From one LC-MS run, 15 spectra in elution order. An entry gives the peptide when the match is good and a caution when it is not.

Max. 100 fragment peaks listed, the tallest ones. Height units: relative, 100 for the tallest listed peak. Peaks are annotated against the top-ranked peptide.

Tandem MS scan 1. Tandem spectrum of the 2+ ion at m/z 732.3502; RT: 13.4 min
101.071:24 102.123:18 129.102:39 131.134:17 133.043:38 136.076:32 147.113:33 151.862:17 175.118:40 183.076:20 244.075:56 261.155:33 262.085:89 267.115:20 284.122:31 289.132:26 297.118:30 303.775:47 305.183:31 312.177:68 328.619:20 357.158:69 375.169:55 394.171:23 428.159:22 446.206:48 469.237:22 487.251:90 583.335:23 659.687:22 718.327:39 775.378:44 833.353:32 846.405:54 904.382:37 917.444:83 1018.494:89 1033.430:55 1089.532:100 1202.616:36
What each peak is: 129.10 -> y1-H2O, 133.04 -> a1, 147.11 -> y1, 244.08 -> b2-H2O, 261.16 -> y2, 262.09 -> b2, 289.13 -> int C[Carbamidomethyl]K, 357.16 -> b3-H2O, 375.17 -> b3, 446.21 -> b4, 469.24 -> y4-H2O, 487.25 -> y4, 775.38 -> y6, 846.41 -> y7, 917.44 -> y8, 1018.49 -> y9, 1089.53 -> y10, 1202.62 -> y11
Proposed peptide: C[Carbamidomethyl]TLATAAC[Carbamidomethyl]KPENK, 0.99

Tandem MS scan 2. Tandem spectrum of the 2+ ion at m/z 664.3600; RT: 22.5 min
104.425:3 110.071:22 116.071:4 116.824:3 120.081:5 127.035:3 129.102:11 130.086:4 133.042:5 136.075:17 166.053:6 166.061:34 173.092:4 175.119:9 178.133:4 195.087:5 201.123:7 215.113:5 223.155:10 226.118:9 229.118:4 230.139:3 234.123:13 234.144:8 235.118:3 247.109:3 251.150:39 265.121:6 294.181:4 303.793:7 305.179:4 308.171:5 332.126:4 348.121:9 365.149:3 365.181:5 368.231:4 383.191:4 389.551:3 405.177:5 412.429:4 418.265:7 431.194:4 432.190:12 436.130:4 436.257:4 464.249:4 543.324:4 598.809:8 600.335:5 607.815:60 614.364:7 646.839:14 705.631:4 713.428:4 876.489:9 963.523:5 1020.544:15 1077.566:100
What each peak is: 110.07 -> imm(H), 136.08 -> imm(Y), 175.12 -> y1, 195.09 -> int HG, 223.16 -> a2, 251.15 -> b2, 308.17 -> b3, 368.23 -> y3-NH3, 543.32 -> y5, 598.81 -> y12-H2O²⁺, 607.82 -> y12²⁺, 614.36 -> y6, 713.43 -> y7, 876.49 -> y8, 963.52 -> y9, 1020.54 -> y10, 1077.57 -> y11
Proposed peptide: IHGGSYVAGTPIR, 0.99

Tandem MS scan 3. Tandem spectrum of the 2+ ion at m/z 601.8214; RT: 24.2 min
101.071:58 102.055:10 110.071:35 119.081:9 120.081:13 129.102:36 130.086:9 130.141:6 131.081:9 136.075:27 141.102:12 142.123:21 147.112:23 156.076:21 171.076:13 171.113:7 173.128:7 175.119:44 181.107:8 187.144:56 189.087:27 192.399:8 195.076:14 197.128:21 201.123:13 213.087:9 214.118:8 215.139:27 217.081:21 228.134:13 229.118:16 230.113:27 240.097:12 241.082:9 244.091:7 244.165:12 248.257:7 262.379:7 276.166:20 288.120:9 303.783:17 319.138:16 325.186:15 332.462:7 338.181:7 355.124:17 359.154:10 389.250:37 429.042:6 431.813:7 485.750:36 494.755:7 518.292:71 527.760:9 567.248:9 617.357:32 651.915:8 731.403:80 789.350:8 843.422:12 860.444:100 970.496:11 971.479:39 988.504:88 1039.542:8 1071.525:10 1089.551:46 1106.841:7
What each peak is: 101.07 -> imm(Q), 102.06 -> imm(E), 173.13 -> int VT-CO, 175.12 -> y1, 187.14 -> a2, 197.13 -> b2-H2O, 201.12 -> int VT, 214.12 -> int NV, 215.14 -> b2, 230.11 -> int TQ, 244.09 -> int EN, 276.17 -> y2, 325.19 -> b3-H2O, 359.15 -> int TQE, 485.75 -> y8-H2O²⁺, 494.76 -> y8²⁺, 518.29 -> y4, 617.36 -> y5, 731.40 -> y6, 843.42 -> y7-NH3, 860.44 -> y7, 970.50 -> y8-H2O, 971.48 -> y8-NH3, 988.50 -> y8, 1089.55 -> y9
Proposed peptide: ITQENVE[Methyl]VTR, 0.65

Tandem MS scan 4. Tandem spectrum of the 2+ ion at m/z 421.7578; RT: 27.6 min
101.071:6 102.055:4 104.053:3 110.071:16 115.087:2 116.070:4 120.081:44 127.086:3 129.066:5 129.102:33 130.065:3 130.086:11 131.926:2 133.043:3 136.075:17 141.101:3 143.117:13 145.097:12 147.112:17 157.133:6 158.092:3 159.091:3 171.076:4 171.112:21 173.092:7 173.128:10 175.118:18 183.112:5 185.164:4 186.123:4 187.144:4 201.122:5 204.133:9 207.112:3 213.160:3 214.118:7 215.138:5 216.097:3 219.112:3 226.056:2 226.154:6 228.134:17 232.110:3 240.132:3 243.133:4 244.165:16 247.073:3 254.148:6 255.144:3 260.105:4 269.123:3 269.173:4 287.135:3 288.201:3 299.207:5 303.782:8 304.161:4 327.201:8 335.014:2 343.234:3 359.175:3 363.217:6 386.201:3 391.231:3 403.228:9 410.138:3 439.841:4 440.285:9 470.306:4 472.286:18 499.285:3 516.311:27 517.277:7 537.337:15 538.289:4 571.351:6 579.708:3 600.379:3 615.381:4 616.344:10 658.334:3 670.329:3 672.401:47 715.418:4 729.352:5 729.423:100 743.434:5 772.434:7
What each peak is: 102.06 -> imm(E), 143.12 -> a2, 158.09 -> y1-NH3, 171.11 -> b2, 175.12 -> y1, 214.12 -> int GGV, 228.13 -> b3, 287.14 -> y2-NH3, 299.21 -> a4, 304.16 -> y2, 327.20 -> b4, 386.20 -> y3-NH3, 403.23 -> y3, 440.29 -> b5, 499.29 -> y4-NH3, 516.31 -> y4, 615.38 -> y5, 672.40 -> y6, 729.42 -> y7
Proposed peptide: IGGVLVER, 0.99

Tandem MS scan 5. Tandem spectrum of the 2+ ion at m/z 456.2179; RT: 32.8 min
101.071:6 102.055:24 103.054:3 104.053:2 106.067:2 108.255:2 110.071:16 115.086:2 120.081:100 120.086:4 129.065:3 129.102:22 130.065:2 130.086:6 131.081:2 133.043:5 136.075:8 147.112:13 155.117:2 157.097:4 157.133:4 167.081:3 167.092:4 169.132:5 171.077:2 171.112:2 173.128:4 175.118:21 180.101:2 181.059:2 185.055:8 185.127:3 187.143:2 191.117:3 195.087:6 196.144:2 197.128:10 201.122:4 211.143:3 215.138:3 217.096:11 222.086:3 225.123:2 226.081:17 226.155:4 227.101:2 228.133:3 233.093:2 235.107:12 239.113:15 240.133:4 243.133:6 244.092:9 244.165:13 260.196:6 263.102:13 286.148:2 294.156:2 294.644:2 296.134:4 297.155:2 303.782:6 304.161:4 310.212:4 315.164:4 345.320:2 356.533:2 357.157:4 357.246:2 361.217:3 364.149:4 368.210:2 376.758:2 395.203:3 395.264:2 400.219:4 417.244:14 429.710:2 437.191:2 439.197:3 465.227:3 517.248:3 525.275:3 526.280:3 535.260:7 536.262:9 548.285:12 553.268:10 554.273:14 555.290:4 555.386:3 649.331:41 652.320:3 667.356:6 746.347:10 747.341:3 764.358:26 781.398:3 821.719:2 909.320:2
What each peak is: 102.06 -> imm(E), 104.05 -> imm(M), 120.08 -> imm(F), 175.12 -> y1, 235.11 -> a2, 263.10 -> b2, 286.15 -> y2-H2O, 304.16 -> y2, 364.15 -> b3, 400.22 -> y3-NH3, 417.24 -> y3, 548.29 -> y4, 649.33 -> y5, 746.35 -> y6-H2O, 764.36 -> y6
Proposed peptide: FDTMLER, 0.99

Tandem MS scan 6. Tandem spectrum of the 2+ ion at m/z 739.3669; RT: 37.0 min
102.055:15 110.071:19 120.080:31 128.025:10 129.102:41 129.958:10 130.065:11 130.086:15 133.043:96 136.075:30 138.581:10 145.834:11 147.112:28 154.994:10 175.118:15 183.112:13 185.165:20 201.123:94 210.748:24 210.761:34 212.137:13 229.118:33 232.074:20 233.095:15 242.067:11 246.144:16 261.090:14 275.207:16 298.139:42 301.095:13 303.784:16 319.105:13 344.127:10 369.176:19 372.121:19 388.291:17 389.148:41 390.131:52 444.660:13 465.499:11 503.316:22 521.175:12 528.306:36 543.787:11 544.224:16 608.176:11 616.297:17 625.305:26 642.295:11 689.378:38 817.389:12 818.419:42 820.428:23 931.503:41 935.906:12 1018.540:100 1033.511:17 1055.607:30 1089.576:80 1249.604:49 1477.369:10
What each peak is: none
Proposed peptide: none found

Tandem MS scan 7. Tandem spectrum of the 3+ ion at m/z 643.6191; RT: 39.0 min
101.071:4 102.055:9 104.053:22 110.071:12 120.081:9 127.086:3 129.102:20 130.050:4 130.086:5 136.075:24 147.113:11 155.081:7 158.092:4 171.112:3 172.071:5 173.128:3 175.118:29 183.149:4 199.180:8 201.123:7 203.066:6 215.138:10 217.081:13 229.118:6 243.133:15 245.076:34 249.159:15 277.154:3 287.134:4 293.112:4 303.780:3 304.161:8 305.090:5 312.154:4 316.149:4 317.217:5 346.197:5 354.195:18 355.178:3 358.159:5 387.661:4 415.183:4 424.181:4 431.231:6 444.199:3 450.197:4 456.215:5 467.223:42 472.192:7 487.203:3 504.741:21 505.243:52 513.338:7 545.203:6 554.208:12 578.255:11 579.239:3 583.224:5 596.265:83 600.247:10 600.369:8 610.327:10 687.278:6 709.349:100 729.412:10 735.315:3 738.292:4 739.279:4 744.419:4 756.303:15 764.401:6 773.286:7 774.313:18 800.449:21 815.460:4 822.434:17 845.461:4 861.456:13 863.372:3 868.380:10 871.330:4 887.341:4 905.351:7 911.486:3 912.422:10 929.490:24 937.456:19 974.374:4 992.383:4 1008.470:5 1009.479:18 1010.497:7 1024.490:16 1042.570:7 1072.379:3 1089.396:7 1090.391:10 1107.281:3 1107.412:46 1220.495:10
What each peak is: 101.07 -> imm(Q), 102.06 -> imm(E), 104.05 -> imm(M), 110.07 -> imm(H), 136.08 -> imm(Y), 158.09 -> y1-NH3, 172.07 -> b2, 175.12 -> y1, 201.12 -> int N[Deamidated]I-CO, 203.07 -> int SN[Deamidated], 215.14 -> int IE-CO, 229.12 -> int N[Deamidated]I, 243.13 -> int IE, 287.13 -> y2-NH3, 293.11 -> int EY, 304.16 -> y2, 316.15 -> int SN[Deamidated]I, 355.18 -> y5²⁺, 387.66 -> b7²⁺, 444.20 -> a4, 450.20 -> y3-NH3, 467.22 -> y3, 472.19 -> b4, 545.20 -> b10-H2O²⁺, 554.21 -> b10²⁺, 578.26 -> y4-H2O, 579.24 -> y4-NH3, 583.22 -> b5-NH3, 596.27 -> y4, 600.25 -> b5, 687.28 -> b6, 709.35 -> y5, 756.30 -> b7-H2O, 774.31 -> b7, 822.43 -> y6, 887.34 -> b8-H2O, 905.35 -> b8, 937.46 -> y7, 974.37 -> b9-H2O, 992.38 -> b9, 1024.49 -> y8, 1089.40 -> b10-H2O, 1090.39 -> b10-NH3, 1107.41 -> b10, 1220.50 -> b11
Proposed peptide: NGYHQSSMSN[Deamidated]IIEYER, 0.99

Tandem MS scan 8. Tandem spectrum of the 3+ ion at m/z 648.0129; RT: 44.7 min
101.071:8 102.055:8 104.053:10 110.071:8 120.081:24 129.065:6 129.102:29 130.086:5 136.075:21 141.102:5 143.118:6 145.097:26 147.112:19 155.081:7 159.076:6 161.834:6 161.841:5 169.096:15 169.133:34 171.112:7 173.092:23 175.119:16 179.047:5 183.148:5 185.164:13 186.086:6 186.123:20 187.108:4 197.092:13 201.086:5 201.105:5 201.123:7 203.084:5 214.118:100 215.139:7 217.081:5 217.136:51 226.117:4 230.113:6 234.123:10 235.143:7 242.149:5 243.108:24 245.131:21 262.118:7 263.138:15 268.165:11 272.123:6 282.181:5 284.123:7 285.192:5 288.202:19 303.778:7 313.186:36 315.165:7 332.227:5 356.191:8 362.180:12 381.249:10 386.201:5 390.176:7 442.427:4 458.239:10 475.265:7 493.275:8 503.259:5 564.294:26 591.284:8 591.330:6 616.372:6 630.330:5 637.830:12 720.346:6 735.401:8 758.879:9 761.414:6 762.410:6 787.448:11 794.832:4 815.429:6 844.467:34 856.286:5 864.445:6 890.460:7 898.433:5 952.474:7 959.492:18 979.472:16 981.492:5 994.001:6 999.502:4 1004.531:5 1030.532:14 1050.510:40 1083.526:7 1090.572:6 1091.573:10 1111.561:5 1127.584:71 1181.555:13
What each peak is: 101.07 -> imm(Q), 104.05 -> imm(M), 120.08 -> imm(F), 129.10 -> y1-H2O, 130.09 -> y1-NH3, 147.11 -> y1, 186.12 -> a2, 197.09 -> b2-NH3, 214.12 -> b2, 242.15 -> int IGA, 285.19 -> a3, 313.19 -> b3, 386.20 -> y6-NH3²⁺, 564.29 -> y10²⁺, 637.83 -> y11²⁺, 758.88 -> y14²⁺, 815.43 -> b8, 959.49 -> y8, 1030.53 -> y9, 1127.58 -> y10
Proposed peptide: VNVIGANFPANGPVM[Oxidation]QR[Methyl]K, 0.30

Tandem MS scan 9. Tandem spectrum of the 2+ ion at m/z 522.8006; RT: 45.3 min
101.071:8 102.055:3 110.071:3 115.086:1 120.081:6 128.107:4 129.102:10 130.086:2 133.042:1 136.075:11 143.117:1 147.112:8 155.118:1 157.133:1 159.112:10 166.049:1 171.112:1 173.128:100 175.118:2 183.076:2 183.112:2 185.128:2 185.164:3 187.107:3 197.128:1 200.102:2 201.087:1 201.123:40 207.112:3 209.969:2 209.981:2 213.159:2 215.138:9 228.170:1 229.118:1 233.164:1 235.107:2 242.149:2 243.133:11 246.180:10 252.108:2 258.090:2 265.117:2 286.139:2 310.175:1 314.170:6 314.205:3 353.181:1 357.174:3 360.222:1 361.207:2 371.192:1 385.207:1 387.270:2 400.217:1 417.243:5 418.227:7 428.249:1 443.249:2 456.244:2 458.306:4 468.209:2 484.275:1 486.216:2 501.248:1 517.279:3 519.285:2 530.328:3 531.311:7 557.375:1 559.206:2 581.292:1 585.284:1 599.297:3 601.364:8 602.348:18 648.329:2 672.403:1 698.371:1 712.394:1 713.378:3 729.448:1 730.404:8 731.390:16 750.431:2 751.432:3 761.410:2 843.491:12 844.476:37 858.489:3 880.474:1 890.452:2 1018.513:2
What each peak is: 102.06 -> imm(E), 129.10 -> y1-H2O, 130.09 -> y1-NH3, 143.12 -> int LG-CO, 147.11 -> y1, 157.13 -> int AL-CO, 171.11 -> int LG, 173.13 -> a2, 183.08 -> int EA-H2O, 183.11 -> b2-H2O, 185.13 -> int AL, 185.16 -> int VL-CO, 201.09 -> int EA, 201.12 -> b2, 213.16 -> int VL, 215.14 -> int LE-CO, 228.17 -> y2-H2O, 242.15 -> int ALG, 243.13 -> int LE, 246.18 -> y2, 286.14 -> int LGN[Deamidated], 314.17 -> int LEA, 314.21 -> b3, 357.17 -> int ALGN[Deamidated], 361.21 -> y3, 371.19 -> int EALG, 385.21 -> int LGN[Deamidated]V, 400.22 -> y4-H2O, 418.23 -> y4, 443.25 -> b4, 531.31 -> y5, 602.35 -> y6, 713.38 -> y7-H2O, 731.39 -> y7, 844.48 -> y8, 880.47 -> b9-H2O
Proposed peptide: TVLEALGN[Deamidated]VK, 0.95

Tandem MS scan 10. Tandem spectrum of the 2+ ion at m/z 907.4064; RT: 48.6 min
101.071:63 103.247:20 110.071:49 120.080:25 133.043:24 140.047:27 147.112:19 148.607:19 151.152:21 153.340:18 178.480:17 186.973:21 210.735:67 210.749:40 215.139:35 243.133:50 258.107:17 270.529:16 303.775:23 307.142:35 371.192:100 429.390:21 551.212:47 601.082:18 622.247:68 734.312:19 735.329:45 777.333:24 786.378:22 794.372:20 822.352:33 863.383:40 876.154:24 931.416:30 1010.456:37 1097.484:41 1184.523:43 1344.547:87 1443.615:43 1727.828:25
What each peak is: 101.07 -> imm(Q), 120.08 -> imm(F), 133.04 -> imm(C(cam)), 147.11 -> y1, 215.14 -> a2, 243.13 -> b2, 258.11 -> int EQ, 307.14 -> y2, 371.19 -> b3, 551.21 -> y4, 622.25 -> y5, 735.33 -> y6, 777.33 -> y14-H2O²⁺, 863.38 -> y8, 1010.46 -> y9, 1097.48 -> y10, 1184.52 -> y11, 1344.55 -> y12, 1443.62 -> y13
Proposed peptide: LEQVC[Carbamidomethyl]SSFGALADEC[Carbamidomethyl]K, 0.99

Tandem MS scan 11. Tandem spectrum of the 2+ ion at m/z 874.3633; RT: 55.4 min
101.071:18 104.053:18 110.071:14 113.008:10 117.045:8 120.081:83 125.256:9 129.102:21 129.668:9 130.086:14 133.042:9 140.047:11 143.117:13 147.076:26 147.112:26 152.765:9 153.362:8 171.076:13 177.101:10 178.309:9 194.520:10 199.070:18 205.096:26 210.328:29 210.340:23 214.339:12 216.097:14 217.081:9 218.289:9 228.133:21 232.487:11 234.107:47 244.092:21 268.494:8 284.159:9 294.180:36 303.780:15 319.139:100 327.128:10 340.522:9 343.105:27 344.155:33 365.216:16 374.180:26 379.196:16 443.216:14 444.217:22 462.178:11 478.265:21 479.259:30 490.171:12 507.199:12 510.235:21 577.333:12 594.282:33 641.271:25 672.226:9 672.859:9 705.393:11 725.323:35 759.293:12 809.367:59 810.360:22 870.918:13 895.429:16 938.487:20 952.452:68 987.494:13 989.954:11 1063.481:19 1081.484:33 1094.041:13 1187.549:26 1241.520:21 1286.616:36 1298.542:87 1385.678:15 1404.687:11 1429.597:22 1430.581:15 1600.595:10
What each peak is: 104.05 -> imm(M), 120.08 -> imm(F), 129.10 -> y1-H2O, 130.09 -> y1-NH3, 133.04 -> imm(C(cam)), 147.11 -> y1, 177.10 -> a2, 205.10 -> b2, 228.13 -> int GGL, 244.09 -> int EGG, 294.18 -> y2, 319.14 -> b3, 365.22 -> y3, 479.26 -> y4, 594.28 -> y5, 1600.60 -> b15
Proposed peptide: FGNNGC[Carbamidomethyl]EGGLM[Oxidation]DNAFK as its M+1 isotope, 0.80

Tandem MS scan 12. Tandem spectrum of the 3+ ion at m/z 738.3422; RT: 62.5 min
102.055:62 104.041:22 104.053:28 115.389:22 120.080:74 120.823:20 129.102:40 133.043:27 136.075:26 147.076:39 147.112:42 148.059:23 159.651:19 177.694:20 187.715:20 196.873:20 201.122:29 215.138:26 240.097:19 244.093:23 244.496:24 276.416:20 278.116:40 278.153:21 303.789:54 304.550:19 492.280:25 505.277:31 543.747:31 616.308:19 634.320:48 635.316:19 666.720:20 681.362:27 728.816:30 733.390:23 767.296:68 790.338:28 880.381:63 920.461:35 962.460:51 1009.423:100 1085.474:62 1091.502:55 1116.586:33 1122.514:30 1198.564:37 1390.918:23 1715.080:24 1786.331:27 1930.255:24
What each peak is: 102.06 -> imm(E), 104.05 -> imm(M), 120.08 -> imm(F), 129.10 -> y1-H2O, 133.04 -> imm(C(cam)), 147.11 -> y1, 278.15 -> y2, 505.28 -> y4, 616.31 -> y5-H2O, 634.32 -> y5, 733.39 -> y6, 767.30 -> b6, 790.34 -> b13²⁺, 880.38 -> b7, 962.46 -> y8, 1009.42 -> b8, 1091.50 -> y9, 1122.51 -> b9
Proposed peptide: KFESDC[Carbamidomethyl]IELENN[Deamidated]VENLMK, 0.50 / KFESDC[Carbamidomethyl]IELEN[Deamidated]NVENLMK, 0.45

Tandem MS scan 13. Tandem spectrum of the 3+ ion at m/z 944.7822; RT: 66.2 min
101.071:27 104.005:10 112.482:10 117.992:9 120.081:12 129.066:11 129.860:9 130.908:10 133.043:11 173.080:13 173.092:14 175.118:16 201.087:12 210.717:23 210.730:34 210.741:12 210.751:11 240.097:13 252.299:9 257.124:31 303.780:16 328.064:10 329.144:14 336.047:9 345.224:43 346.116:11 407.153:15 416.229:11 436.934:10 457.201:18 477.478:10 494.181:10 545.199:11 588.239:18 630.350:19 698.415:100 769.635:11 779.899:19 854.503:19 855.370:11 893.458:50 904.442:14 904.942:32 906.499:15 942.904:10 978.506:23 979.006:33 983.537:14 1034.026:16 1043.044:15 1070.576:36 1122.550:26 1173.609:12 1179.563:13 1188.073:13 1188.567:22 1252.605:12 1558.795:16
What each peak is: 101.07 -> imm(Q), 133.04 -> imm(C(cam)), 173.09 -> a2, 175.12 -> y1, 201.09 -> b2, 329.14 -> b3, 345.22 -> y3, 346.12 -> int C[Carbamidomethyl]QG, 457.20 -> b4, 545.20 -> int N[Deamidated]HEY, 588.24 -> b5, 630.35 -> y6, 779.90 -> y14²⁺, 906.50 -> y8, 979.01 -> y18²⁺, 1034.03 -> y19-H2O²⁺, 1043.04 -> y19²⁺, 1179.56 -> y21-H2O²⁺, 1188.57 -> y21²⁺, 1252.61 -> y22²⁺, 1558.80 -> y14
Proposed peptide: AEQQMC[Carbamidomethyl]QGILDGTLN[Deamidated]HEYLGIDGLR, 0.55 / AEQQMC[Carbamidomethyl]QGILDGTLNHEYLGIDGLR as its M+1 isotope, 0.15 / AEQQMC[Carbamidomethyl]Q[Deamidated]GILDGTLNHEYLGIDGLR, 0.10

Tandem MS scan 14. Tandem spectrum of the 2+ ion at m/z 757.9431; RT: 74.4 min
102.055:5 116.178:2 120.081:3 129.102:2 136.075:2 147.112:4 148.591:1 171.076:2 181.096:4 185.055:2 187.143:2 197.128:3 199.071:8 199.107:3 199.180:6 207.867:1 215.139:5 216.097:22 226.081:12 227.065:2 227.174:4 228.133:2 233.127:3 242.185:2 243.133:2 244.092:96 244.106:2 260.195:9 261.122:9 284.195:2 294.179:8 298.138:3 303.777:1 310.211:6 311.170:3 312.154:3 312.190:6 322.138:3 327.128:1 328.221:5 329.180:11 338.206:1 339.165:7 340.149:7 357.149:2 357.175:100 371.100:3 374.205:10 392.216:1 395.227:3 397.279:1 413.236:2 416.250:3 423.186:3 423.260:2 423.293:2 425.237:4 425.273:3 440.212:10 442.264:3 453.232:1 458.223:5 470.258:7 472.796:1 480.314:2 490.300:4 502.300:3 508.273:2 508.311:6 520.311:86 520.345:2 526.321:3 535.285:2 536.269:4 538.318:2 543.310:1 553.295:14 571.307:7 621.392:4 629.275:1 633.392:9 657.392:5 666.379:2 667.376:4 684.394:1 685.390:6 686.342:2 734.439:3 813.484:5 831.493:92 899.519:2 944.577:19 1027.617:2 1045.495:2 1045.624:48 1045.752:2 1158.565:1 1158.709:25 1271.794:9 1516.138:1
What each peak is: none
Proposed peptide: unassigned

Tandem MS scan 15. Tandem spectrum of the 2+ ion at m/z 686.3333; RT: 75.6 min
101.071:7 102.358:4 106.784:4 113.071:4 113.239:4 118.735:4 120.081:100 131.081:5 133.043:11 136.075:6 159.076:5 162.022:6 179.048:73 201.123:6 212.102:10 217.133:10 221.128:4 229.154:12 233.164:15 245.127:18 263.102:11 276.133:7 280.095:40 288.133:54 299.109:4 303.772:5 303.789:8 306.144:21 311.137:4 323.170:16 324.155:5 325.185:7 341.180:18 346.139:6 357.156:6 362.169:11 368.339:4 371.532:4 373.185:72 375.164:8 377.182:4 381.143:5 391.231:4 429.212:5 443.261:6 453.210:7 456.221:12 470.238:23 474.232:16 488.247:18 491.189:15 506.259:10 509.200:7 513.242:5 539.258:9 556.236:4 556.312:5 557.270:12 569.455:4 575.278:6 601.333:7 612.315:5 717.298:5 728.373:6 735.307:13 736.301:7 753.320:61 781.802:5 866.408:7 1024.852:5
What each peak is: 101.07 -> imm(Q), 120.08 -> imm(F), 131.08 -> a2, 133.04 -> imm(C(cam)), 159.08 -> b2, 179.05 -> y1, 201.12 -> int IS, 217.13 -> int PF-CO, 245.13 -> int PF, 276.13 -> int FQ, 280.10 -> y2, 288.13 -> b3-H2O, 306.14 -> b3, 373.19 -> int PFQ, 377.18 -> int FQT, 381.14 -> y3, 474.23 -> int PFQT, 488.25 -> b5-H2O, 491.19 -> y4-H2O, 506.26 -> b5, 509.20 -> y4, 575.28 -> int PFQTT, 601.33 -> b6-H2O, 735.31 -> y6-H2O, 736.30 -> y6-NH3, 753.32 -> y6, 866.41 -> y7
Proposed peptide: GTFISLPFQTTC[Carbamidomethyl], 0.99

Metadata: The origin of the sample is Actinia fragacea. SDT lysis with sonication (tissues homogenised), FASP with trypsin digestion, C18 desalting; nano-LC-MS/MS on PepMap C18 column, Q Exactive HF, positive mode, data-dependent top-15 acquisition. Recorded for this sample: extract: SDT buffer protein extract, trypsin digest. The enzyme used for digestion was trypsin. Spectra from Q Exactive HF, fragmentation method HCD.